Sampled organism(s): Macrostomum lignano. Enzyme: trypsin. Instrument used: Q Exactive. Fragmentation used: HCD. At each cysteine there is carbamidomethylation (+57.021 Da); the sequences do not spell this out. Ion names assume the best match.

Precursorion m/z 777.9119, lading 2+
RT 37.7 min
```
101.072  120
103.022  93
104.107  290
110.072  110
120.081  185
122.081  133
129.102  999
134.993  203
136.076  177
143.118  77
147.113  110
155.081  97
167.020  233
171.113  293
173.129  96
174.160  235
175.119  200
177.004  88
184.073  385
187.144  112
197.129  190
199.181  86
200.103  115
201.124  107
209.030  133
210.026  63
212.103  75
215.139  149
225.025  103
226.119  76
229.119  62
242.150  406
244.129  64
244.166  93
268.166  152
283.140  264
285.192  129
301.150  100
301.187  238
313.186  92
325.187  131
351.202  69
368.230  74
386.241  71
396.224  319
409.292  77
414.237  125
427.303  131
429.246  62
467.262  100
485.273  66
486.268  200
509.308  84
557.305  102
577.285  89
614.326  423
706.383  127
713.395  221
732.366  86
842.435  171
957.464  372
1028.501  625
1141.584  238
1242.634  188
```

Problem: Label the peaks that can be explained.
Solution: y1+ +K = 147.113 | y2+ +P = 244.166 | y3+ +G = 301.187 | y4+ +Q = 429.246 | y5+ +G = 486.268 | y6+ +A = 557.305 | y7+ +G = 614.326 | y10+ +DEV = 957.464 | y11+ +A = 1028.501 | y12+ +L = 1141.584 | y13+ +T = 1242.634 | b2+ +IG = 171.113 | b3+ +A = 242.150 | b4+ +A = 313.186 | b5+ +T = 414.237 | y1-H2O+ = 129.102 | b5-H2O+ = 396.224 | b6-H2O+ = 509.308 | a2+ = 143.118 | a4+ = 285.192 | a5+ = 386.241 | int GP = 155.081 | int TL-CO = 187.144 | int TL-H2O = 197.129 | int GAA = 200.103 | int EV-CO = 201.124 | int TL = 215.139 | int AAT-H2O = 226.119 | int EV = 229.119 | int AAT = 244.129 | int QGP = 283.140 | int GAAT = 301.150 | immonium Q = 101.072

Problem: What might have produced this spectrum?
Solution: IGAATLADEVGAGQGPK
P(correct): 99%
Other contenders: none